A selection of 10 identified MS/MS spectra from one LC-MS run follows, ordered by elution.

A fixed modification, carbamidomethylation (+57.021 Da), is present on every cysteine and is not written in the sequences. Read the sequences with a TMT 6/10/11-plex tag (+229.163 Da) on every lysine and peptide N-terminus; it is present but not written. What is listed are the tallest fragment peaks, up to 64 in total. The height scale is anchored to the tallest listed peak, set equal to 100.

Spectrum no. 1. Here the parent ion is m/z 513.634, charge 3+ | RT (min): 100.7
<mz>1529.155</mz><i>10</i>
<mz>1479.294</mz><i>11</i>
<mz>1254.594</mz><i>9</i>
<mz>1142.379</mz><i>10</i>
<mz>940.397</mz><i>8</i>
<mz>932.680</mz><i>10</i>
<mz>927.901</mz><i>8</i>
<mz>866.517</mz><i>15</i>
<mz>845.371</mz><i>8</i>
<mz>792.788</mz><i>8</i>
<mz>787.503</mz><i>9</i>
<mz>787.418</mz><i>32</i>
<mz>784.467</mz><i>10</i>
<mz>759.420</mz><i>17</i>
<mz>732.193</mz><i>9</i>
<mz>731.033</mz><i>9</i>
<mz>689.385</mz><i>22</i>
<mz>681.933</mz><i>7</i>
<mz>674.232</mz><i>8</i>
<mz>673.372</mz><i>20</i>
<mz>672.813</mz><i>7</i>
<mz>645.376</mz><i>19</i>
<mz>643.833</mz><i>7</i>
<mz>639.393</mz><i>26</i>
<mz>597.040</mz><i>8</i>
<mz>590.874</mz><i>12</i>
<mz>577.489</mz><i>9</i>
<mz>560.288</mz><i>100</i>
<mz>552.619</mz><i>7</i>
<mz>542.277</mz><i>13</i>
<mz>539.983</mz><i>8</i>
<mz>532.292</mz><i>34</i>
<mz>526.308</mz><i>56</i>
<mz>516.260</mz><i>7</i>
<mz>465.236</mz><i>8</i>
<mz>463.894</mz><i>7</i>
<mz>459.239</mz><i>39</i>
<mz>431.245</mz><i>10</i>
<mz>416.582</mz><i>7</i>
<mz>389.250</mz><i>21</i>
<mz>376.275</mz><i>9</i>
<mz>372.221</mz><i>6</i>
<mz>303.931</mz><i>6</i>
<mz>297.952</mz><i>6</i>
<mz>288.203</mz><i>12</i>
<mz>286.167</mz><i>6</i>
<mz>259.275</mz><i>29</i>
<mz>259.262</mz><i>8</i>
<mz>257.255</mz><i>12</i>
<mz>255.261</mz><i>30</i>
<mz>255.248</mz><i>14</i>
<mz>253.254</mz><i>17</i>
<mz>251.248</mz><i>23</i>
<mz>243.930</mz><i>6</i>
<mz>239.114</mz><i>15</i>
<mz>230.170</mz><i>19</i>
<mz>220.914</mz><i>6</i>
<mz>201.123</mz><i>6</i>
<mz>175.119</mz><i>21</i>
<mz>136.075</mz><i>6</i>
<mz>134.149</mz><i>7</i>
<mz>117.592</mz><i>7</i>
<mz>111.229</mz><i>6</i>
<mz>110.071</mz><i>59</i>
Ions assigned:
560.288: b_3
110.071: imm(H)
526.308: y_4
459.239: b_2
532.292: a_3
787.418: b_5
639.393: y_5
389.250: y_3
175.119: y_1
673.372: b_4
230.170: whole tag
645.376: a_4
759.420: a_5
239.114: HT internal
866.517: y_7
542.277: b_3-H2O
288.203: y_2
431.245: a_2
372.221: y_3-NH3
Peptide: DNTINLIHTLR
Assignment confidence: firm, 99%

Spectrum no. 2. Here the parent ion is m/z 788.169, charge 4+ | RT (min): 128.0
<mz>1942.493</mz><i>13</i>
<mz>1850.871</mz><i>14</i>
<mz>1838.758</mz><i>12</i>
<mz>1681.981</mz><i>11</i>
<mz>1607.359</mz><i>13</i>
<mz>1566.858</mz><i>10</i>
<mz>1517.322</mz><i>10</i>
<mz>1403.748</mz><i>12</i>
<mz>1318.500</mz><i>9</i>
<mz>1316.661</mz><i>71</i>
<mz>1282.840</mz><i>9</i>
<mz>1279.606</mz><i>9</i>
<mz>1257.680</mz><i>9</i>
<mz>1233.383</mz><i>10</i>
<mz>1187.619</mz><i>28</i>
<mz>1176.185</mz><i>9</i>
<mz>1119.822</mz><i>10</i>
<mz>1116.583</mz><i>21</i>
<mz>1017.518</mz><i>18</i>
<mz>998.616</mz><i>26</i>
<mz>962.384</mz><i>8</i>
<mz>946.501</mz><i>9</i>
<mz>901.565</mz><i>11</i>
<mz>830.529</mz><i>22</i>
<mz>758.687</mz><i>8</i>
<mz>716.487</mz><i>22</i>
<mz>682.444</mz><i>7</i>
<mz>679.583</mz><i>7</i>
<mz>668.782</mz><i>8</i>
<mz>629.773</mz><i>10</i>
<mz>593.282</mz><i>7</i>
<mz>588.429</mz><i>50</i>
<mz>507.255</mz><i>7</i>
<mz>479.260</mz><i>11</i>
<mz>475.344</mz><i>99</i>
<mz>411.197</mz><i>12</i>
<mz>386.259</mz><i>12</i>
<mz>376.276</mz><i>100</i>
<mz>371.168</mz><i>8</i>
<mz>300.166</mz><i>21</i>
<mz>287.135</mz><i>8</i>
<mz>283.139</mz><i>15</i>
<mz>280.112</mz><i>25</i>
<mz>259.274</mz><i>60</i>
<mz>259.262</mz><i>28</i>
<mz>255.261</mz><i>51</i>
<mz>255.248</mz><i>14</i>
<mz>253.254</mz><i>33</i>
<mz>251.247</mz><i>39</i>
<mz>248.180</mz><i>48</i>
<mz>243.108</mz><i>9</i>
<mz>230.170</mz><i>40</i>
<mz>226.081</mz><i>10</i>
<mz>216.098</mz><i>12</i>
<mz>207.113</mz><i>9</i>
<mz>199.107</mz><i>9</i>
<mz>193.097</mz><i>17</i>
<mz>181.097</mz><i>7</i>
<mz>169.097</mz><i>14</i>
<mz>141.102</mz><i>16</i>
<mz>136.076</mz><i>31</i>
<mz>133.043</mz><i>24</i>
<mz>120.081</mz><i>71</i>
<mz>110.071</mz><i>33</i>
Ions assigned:
376.276: y_1
475.344: y_2
1316.661: b_10
120.081: imm(F)
588.429: y_3
230.170: whole tag
110.071: imm(H)
136.076: imm(Y)
1187.619: b_9
998.616: y_7
133.043: imm(C(cam))
716.487: y_4
830.529: y_5
1116.583: b_8
1017.518: b_7
141.102: PA-CO internal
283.139: PAN internal
169.097: PA internal
411.197: PANQ internal
216.098: TN internal
901.565: y_6
243.108: NQ internal
287.135: TNA internal
Peptide: AYHESLSVAEITNACFEPANQLVK
Assignment confidence: good, 90%

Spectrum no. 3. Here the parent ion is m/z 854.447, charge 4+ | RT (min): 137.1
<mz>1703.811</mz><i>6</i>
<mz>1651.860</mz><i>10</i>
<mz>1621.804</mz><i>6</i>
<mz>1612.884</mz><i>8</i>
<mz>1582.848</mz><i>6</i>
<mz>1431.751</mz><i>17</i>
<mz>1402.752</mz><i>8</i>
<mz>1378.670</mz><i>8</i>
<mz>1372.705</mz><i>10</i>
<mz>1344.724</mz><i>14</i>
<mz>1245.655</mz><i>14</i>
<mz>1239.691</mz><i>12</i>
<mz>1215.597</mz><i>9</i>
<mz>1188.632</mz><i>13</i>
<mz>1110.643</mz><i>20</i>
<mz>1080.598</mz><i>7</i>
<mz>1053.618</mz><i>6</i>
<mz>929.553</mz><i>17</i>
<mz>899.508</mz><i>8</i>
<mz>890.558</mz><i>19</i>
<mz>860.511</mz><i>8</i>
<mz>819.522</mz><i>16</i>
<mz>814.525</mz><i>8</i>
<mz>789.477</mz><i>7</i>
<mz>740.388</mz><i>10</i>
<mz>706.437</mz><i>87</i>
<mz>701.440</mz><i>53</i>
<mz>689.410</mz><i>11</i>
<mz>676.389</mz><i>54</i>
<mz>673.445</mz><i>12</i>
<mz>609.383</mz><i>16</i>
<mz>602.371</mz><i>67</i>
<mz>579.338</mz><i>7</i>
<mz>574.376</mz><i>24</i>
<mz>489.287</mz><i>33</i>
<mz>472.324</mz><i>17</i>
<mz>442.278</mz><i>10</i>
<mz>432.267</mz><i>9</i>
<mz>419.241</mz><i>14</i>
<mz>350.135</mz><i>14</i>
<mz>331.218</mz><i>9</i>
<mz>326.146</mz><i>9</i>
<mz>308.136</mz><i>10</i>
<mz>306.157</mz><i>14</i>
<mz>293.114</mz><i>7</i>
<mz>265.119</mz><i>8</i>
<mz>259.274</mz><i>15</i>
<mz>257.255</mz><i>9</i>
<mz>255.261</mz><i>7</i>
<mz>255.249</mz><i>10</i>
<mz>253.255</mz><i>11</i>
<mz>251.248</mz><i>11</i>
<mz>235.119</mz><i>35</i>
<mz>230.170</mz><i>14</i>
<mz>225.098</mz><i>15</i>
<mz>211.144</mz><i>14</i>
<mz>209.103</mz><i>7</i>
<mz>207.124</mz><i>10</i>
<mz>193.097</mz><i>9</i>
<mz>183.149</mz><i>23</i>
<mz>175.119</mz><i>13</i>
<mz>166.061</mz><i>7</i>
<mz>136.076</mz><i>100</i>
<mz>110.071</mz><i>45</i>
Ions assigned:
136.076: imm(Y)
706.437: y_6
602.371: b_4
701.440: b_5
110.071: imm(H)
235.119: PH internal
489.287: b_3
574.376: a_4
183.149: PI-CO internal
1110.643: y_10
890.558: y_8
472.324: y_4
609.383: y_5
819.522: y_7
225.098: SH internal
306.157: PHA internal
230.170: whole tag
419.241: ALPH internal
211.144: PI internal
350.135: YEG internal
175.119: y_1
1239.691: y_11
673.445: a_5
689.410: y_6-NH3
308.136: SHT-H2O internal
207.124: PH-CO internal
326.146: SHT internal
331.218: b_1
432.267: b_2
1378.670: b_12
899.508: b_7-CH4SO
1402.752: y_12
1612.884: y_14
265.119: YE-CO internal
293.114: YE internal
209.103: HA internal
1703.811: b_15
1053.618: y_9
Peptide: TTGIVM[+15.9949]DSGDGVSHTVPIYEGYALPHAILR
Assignment confidence: firm, 98%

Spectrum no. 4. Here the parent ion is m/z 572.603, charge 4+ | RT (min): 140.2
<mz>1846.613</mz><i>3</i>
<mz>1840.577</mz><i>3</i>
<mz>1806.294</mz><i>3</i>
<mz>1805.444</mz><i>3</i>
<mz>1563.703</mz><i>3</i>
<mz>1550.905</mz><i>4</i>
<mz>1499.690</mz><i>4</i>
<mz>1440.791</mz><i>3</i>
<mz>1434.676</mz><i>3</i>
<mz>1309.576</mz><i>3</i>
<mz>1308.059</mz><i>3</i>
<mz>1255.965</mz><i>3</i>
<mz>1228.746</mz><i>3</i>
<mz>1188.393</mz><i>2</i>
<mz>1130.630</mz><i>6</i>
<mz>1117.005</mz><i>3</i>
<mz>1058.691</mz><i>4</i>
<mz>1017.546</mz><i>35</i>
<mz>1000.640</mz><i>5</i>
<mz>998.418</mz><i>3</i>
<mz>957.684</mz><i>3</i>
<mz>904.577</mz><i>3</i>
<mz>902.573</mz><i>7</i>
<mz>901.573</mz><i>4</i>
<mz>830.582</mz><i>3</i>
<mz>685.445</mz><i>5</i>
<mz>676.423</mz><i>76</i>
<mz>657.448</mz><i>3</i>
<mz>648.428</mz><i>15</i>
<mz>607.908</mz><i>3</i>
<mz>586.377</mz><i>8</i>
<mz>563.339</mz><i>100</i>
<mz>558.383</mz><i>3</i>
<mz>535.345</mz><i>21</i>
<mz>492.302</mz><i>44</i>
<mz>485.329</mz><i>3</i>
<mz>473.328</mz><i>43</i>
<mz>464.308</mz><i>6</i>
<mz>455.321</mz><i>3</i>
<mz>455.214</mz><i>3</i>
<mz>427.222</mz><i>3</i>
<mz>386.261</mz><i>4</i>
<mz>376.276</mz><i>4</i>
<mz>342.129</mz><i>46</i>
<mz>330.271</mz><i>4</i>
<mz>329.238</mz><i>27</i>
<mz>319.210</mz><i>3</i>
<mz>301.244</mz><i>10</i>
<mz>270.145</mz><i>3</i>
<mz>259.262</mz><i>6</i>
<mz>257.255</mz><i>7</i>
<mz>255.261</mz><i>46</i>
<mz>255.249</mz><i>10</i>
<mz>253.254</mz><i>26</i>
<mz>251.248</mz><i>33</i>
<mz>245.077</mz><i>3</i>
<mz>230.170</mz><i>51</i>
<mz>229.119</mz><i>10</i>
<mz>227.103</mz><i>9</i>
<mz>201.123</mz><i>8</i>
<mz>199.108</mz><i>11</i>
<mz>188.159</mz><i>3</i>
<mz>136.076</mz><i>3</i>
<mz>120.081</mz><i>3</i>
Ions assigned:
563.339: b_3
676.423: b_4
230.170: whole tag
342.129: PED internal
492.302: b_2
473.328: y_2
1017.546: b_7
329.238: b_1
535.345: a_3
648.428: a_4
199.108: PE-CO internal
301.244: a_1
229.119: DI internal
227.103: PE internal
586.377: EVK internal
201.123: DI-CO internal
464.308: a_2
1130.630: b_8
685.445: VEVK internal
376.276: y_1
1058.691: y_5
455.214: LPED internal
830.582: y_3
245.077: ED internal
455.321: y_2-H2O
136.076: imm(Y)
Peptide: VYALPEDIVEVKPK
Assignment confidence: firm, 99%

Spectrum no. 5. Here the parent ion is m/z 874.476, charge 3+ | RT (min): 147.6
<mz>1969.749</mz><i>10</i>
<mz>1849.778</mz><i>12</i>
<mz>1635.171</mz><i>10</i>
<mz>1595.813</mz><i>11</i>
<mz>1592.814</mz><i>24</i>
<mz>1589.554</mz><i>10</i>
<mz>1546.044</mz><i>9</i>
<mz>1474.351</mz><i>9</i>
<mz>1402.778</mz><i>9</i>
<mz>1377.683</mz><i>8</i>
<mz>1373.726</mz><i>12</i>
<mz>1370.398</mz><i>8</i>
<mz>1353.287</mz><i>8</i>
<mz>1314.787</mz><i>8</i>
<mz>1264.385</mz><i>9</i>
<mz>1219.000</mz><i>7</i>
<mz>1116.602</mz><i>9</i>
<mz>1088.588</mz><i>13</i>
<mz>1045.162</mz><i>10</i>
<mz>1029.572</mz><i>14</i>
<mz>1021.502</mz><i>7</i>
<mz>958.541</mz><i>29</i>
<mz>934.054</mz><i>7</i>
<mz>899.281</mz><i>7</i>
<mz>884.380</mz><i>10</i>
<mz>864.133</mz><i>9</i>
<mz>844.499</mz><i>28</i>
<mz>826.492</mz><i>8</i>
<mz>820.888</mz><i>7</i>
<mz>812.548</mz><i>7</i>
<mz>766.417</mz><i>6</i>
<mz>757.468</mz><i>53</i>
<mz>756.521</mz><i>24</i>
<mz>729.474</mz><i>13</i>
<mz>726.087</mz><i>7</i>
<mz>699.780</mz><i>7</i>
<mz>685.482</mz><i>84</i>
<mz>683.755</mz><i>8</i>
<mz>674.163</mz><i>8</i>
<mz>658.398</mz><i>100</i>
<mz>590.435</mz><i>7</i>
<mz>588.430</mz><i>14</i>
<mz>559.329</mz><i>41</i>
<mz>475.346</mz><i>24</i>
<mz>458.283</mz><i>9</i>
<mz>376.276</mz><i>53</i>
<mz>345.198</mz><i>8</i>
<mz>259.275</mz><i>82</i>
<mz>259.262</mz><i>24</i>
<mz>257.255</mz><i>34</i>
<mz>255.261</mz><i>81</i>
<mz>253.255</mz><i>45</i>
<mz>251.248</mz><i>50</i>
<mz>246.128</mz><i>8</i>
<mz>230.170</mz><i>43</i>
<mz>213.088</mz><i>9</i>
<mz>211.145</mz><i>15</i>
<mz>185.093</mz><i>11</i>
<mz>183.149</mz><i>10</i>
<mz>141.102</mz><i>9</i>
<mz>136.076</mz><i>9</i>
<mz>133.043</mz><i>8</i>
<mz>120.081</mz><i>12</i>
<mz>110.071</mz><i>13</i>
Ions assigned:
658.398: b_4
685.482: y_4
376.276: y_1
757.468: b_5
230.170: whole tag
559.329: b_3
958.541: b_7
844.499: b_6
756.521: y_5
475.346: y_2
211.145: PL internal
588.430: y_3
1029.572: b_8
729.474: a_5
183.149: PL-CO internal
458.283: b_2
1116.602: b_9
826.492: b_6-H2O
1377.683: b_11
345.198: b_1
133.043: imm(C(cam))
Peptide: DLTVVSNASCTTNCLAPLVK
Assignment confidence: firm, 99%

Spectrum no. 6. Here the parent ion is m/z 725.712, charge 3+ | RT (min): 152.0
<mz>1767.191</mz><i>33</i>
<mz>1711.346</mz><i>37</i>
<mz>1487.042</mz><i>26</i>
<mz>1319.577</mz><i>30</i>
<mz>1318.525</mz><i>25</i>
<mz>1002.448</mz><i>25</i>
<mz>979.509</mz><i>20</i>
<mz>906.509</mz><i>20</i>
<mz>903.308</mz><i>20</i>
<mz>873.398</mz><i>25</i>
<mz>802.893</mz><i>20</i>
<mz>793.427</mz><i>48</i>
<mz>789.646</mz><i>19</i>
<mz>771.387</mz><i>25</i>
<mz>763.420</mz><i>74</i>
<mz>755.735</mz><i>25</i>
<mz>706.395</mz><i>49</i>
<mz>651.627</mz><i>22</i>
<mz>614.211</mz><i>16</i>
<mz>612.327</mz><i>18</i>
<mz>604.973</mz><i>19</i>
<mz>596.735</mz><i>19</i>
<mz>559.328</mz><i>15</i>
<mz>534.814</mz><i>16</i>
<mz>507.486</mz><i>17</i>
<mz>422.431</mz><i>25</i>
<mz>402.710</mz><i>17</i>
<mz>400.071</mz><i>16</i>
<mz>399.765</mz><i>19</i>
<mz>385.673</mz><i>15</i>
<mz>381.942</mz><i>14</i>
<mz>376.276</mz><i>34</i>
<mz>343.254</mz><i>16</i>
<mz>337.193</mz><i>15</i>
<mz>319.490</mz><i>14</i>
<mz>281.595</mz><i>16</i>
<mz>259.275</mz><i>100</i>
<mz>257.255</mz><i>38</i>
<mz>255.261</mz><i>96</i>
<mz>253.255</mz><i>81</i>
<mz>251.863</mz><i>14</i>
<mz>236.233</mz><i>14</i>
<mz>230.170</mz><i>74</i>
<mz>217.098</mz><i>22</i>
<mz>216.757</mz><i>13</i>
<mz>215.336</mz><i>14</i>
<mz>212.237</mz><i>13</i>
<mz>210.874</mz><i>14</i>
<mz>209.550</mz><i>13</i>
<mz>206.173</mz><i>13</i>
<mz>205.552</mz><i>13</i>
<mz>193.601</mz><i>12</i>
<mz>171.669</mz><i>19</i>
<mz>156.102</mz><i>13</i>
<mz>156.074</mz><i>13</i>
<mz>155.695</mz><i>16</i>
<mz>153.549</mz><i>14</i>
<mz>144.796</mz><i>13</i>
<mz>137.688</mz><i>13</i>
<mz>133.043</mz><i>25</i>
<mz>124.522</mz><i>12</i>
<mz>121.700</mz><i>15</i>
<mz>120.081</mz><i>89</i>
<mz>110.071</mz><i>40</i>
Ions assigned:
120.081: imm(F)
230.170: whole tag
763.420: b_5
706.395: b_4
793.427: y_6
376.276: y_1
133.043: imm(C(cam))
906.509: y_7
343.254: b_1
559.328: b_3
Peptide: LTDFGFCAQLSGDSAK
Assignment confidence: good, 90%

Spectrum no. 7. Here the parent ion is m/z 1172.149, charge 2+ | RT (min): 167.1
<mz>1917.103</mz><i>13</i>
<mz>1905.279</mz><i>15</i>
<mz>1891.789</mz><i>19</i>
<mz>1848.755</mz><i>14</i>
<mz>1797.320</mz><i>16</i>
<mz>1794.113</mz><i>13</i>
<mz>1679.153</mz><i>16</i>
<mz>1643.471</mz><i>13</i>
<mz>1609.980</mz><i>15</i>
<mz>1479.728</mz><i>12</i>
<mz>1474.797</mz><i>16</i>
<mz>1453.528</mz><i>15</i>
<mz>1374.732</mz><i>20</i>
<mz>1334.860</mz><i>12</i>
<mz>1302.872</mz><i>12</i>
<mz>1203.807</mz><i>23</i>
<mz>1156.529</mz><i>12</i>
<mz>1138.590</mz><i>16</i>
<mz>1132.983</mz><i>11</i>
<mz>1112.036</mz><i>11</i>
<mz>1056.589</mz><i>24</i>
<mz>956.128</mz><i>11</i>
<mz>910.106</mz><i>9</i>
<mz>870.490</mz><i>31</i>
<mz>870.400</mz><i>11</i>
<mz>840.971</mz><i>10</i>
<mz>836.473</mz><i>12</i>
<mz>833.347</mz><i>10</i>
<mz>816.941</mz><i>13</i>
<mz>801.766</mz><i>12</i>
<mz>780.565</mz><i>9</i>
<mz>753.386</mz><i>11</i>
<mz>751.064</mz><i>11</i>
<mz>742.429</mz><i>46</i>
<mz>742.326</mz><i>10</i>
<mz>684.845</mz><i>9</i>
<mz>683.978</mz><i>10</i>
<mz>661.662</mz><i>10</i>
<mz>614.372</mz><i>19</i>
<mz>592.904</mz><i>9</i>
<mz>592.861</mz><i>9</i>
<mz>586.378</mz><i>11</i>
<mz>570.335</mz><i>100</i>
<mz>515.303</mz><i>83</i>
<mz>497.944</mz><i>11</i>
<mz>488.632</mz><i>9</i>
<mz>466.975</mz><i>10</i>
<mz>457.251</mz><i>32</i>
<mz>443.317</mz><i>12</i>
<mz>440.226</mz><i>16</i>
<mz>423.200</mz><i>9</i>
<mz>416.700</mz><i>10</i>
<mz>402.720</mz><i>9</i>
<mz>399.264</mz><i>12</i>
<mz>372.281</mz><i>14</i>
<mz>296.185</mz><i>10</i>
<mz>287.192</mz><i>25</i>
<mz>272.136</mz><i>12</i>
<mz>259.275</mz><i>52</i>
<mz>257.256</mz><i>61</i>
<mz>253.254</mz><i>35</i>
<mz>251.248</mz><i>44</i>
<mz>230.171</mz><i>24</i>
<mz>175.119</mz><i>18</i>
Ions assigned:
570.335: y_5
515.303: b_3
742.429: b_5
457.251: y_4
870.490: b_6
287.192: b_1
230.171: whole tag
1056.589: b_8
1374.732: y_12
614.372: b_4
175.119: y_1
440.226: y_4-NH3
372.281: a_2
272.136: y_2-NH3
586.378: a_4
Peptide: GIDVQQVSLVINYDLPANR
Assignment confidence: firm, 99%

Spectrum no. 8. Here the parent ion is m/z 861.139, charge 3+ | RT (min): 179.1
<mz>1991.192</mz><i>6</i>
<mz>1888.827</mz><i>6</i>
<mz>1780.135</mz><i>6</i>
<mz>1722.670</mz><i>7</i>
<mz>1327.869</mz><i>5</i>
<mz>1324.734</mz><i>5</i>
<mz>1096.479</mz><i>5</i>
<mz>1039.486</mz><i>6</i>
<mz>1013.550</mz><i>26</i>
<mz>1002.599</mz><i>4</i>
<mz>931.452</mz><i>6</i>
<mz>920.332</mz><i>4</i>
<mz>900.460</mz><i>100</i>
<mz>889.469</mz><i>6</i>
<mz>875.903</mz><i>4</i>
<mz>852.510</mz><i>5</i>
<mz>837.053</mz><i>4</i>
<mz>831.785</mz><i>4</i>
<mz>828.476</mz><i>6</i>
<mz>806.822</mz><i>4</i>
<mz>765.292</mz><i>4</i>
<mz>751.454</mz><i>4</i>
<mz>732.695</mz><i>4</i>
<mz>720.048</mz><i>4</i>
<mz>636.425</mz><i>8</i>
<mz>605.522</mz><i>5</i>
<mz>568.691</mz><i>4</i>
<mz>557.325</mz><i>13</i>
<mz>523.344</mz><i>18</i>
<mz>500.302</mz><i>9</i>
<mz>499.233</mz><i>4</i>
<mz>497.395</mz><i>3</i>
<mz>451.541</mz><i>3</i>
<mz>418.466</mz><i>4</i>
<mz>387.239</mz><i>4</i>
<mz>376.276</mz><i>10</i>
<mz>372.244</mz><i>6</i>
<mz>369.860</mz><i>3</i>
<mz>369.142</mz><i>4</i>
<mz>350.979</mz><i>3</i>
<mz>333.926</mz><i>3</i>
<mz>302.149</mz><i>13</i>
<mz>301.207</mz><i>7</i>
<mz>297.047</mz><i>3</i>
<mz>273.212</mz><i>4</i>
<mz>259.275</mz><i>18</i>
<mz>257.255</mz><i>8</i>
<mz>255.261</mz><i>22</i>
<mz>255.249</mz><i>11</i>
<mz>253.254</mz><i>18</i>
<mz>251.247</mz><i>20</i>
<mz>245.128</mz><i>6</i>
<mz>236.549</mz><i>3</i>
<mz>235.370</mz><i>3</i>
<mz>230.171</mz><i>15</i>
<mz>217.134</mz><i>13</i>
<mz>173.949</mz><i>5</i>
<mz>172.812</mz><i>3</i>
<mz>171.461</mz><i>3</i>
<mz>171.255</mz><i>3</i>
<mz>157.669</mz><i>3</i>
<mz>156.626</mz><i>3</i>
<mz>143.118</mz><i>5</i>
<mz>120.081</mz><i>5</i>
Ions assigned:
900.460: b_7
1013.550: b_8
523.344: y_2
230.171: whole tag
217.134: PF-CO internal
557.325: b_4
302.149: PFG internal
376.276: y_1
500.302: b_3
636.425: y_3
301.207: b_1
245.128: PF internal
372.244: b_2
1324.734: y_10
120.081: imm(F)
852.510: y_5
751.454: y_4
273.212: a_1
Peptide: AAQGIDDIPFGITSNTDIFK
Assignment confidence: firm, 99%

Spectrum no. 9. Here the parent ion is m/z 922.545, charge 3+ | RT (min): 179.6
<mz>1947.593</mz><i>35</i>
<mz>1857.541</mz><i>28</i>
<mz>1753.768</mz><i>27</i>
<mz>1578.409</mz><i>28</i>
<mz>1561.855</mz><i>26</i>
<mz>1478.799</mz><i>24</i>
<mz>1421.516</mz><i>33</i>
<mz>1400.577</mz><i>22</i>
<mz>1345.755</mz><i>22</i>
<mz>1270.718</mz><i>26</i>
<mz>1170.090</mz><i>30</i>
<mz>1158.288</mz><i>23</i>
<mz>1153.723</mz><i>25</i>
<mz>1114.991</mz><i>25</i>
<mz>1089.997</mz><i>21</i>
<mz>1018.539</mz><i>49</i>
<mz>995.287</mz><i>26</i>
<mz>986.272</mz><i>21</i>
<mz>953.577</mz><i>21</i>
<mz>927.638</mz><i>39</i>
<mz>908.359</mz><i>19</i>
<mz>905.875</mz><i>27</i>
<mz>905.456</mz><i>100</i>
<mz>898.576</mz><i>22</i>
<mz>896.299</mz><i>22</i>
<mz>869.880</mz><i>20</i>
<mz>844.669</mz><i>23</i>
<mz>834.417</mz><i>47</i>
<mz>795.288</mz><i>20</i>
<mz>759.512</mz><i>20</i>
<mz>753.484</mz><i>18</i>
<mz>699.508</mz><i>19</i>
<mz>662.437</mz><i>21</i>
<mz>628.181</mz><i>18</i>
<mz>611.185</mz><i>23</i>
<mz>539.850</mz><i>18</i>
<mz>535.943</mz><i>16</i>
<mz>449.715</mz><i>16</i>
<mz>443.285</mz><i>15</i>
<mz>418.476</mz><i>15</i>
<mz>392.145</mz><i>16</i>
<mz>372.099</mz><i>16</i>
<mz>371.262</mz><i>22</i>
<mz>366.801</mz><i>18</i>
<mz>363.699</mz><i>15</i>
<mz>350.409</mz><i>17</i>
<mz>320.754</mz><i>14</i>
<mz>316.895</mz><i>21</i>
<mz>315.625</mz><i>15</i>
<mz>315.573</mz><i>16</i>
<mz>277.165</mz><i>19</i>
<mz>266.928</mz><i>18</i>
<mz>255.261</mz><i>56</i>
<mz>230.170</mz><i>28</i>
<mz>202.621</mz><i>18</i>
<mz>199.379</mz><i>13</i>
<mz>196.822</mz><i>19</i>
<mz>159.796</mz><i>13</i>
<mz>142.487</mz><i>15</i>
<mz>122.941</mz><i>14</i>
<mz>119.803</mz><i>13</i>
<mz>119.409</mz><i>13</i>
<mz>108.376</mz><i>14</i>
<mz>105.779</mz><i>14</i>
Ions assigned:
905.456: b_6
1018.539: b_7
834.417: b_5
927.638: y_4
230.170: whole tag
1153.723: y_6
443.285: b_2
Peptide: NVFDEAILAALEPPEPPKK
Assignment confidence: good, 90%

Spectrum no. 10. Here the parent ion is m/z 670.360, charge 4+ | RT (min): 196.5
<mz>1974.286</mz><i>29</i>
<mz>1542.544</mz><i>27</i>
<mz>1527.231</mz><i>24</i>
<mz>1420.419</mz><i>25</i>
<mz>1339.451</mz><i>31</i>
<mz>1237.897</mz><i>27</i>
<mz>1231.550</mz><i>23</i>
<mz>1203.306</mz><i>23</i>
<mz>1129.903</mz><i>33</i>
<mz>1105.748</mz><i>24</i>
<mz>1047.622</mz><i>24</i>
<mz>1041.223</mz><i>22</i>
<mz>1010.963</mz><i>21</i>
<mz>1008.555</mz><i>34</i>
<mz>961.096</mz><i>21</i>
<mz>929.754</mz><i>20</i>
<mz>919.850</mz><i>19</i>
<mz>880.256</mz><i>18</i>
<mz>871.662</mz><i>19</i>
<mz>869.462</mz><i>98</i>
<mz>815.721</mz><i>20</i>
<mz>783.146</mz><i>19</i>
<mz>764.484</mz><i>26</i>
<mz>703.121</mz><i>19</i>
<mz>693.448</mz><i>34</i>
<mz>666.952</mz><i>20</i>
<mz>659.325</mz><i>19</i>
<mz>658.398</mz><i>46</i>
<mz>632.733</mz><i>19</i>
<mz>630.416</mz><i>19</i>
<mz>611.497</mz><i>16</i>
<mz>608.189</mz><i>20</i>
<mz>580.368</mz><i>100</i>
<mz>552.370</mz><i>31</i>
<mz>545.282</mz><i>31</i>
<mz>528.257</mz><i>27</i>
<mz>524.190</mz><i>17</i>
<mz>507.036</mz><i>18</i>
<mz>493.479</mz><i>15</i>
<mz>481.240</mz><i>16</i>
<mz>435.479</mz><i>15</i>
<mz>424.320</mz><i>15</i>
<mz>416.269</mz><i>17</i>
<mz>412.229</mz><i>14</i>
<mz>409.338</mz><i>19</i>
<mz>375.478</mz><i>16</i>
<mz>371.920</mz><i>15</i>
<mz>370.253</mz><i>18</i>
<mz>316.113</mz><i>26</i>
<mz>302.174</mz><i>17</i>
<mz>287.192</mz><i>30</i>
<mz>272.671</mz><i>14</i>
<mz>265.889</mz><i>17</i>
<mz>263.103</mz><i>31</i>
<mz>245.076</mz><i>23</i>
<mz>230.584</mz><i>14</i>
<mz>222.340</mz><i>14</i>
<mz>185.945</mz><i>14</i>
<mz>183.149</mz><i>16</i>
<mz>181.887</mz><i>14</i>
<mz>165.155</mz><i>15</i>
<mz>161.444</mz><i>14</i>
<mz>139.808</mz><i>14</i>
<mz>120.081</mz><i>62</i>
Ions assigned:
580.368: b_4
869.462: y_7
120.081: imm(F)
1008.555: b_8
693.448: b_5
552.370: a_4
545.282: y_4
287.192: b_1
528.257: y_4-NH3
764.484: b_6
316.113: AED internal
659.325: y_5
Peptide: GPPVLAEDFLDIQGQPINPWSR
Assignment confidence: good, 90%

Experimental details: The sample originates from Mytilus galloprovincialis. Hemolymph pools centrifuged into hemocytes and serum; urea/thiourea/CHAPS lysis, acetone precipitation, TCEP/IAA, trypsin digestion; TMT-10plex labelling (5 control, 5 infected), high-pH reversed-phase fractionation into 8 fractions; nanoLC-MS/MS on LTQ-Orbitrap Elite. The sample: run type: fraction series; material: hemocytes; tmt mix: 5 control and 5 Vibrio splendidus infected pools; fraction: high pH fraction 6. Digestion enzyme: trypsin. The instrument was LTQ Orbitrap Elite.